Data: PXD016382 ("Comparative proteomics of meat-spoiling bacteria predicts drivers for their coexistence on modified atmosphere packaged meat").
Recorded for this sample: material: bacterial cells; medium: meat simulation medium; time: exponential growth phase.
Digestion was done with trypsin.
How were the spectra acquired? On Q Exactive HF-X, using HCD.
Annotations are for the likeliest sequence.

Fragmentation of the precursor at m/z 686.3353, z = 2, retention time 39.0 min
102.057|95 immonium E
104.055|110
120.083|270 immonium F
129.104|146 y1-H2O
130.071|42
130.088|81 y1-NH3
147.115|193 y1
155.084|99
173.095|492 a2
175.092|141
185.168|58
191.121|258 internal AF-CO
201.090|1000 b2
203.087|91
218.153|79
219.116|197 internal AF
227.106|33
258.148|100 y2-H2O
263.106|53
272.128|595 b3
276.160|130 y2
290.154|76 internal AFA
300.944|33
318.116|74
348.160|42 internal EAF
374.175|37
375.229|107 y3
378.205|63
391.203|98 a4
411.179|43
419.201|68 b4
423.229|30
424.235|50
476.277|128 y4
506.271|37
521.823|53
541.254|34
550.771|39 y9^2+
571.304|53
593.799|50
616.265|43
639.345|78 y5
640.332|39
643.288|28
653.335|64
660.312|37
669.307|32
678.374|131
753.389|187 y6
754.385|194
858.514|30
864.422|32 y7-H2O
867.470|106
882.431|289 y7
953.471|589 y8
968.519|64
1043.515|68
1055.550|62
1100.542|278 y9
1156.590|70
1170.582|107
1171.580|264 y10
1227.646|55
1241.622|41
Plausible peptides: {"AEAFAENYTVEK": "confident, 99%"}
Modifications: none
Elemental formula: C61H90N14O22
Mass error: +15.0 ppm
Share of listed intensity explained: 71%
Bond coverage: 10 of 11
Order taken from the database: A1-E2
Likely interfering peptide: MADSTLTFQSGSK, 2+, precursor 686.83. Ions: b2 203.087, b3 318.116, y4 378.205, y6 653.335, y7 754.385, y8 867.470, y9 968.519, y10 1055.550, y11 1170.582, y12 1241.622